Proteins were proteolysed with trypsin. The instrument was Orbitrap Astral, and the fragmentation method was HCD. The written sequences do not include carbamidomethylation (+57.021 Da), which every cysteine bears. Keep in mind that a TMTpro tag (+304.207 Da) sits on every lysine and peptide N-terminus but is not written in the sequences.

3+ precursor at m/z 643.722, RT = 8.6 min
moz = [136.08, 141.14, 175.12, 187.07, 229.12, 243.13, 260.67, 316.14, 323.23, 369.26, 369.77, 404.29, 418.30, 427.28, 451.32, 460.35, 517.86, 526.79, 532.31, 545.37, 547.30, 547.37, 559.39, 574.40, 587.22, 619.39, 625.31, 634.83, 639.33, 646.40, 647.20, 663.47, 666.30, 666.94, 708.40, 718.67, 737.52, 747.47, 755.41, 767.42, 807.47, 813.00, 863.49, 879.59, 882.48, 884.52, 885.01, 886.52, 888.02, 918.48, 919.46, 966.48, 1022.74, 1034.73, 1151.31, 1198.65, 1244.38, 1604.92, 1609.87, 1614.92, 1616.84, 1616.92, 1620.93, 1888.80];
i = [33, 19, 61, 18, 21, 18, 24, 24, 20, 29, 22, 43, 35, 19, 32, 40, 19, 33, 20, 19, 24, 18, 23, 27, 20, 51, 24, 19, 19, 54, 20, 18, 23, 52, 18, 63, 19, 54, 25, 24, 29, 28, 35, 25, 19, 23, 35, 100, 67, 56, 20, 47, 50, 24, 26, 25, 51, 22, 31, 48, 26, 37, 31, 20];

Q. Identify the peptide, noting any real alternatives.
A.
- KIIAIANYVCR, 0.98

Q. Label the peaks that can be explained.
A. 136.08 imm. Y, 175.12 y(1), 369.26 b(1)²⁺, 517.86 b(4)²⁺, 574.40 b(5)²⁺, 666.94 b(7)²⁺, 737.52 b(1), 966.48 y(8), 1034.73 b(4)

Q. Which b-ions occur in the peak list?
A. b1, b4, b5 and b7.

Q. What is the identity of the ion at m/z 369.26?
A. m/z 369.26, ion b(1)²⁺, the first residue (K), charge 2+.

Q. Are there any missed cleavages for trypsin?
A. Uncut after K1; total 1.